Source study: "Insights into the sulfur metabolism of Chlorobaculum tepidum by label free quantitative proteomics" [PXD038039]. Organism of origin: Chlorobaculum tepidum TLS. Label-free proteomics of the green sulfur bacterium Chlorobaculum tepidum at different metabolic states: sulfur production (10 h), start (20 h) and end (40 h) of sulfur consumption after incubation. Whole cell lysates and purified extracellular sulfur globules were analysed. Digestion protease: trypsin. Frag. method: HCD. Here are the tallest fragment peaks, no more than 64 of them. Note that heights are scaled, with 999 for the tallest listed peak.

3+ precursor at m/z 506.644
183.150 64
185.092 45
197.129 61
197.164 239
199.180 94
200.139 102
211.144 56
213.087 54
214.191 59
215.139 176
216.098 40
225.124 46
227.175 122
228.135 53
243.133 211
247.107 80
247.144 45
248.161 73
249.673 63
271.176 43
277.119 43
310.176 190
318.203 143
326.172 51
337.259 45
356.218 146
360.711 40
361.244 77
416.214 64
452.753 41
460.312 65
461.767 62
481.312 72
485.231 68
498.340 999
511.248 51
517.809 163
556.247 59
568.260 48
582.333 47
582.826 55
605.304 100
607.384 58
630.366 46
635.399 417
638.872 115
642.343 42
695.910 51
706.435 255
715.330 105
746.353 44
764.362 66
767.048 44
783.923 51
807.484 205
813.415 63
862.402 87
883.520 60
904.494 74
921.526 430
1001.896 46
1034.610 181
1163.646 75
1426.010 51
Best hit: KILEINTAHPIIR (prob. 99%)
Formula: C69H120N20O18 | Monoisotopic mass: 1516.9089 Da | Explained intensity: 66% | Cleavages seen: 8 of 12 | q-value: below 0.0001 | Source protein: Chaperone protein HtpG (htpG, Q8KE61) | Precursor neutral mass: 1516.910 Da
Peak annotations: 183.150: int PI-CO | 199.180: int IL-CO | 200.139: int IN-CO | 211.144: int PI | 214.191: a2 | 215.139: int LE-CO | 216.098: int NT | 225.124: int LE-H2O | 227.175: int IL | 228.135: int IN | 243.133: int LE | 249.673: y4²⁺ | 271.176: y2-NH3 | 318.203: y5²⁺ | 337.259: b3-H2O | 356.218: int ILE | 452.753: y8-NH3²⁺ | 481.312: y4-NH3 | 498.340: y4 | 517.809: y9²⁺ | 582.333: y10²⁺ | 635.399: y5 | 638.872: y11²⁺ | 706.435: y6 | 807.484: y7 | 883.520: b8 | 904.494: y8-NH3 | 921.526: y8 | 1034.610: y9 | 1163.646: y10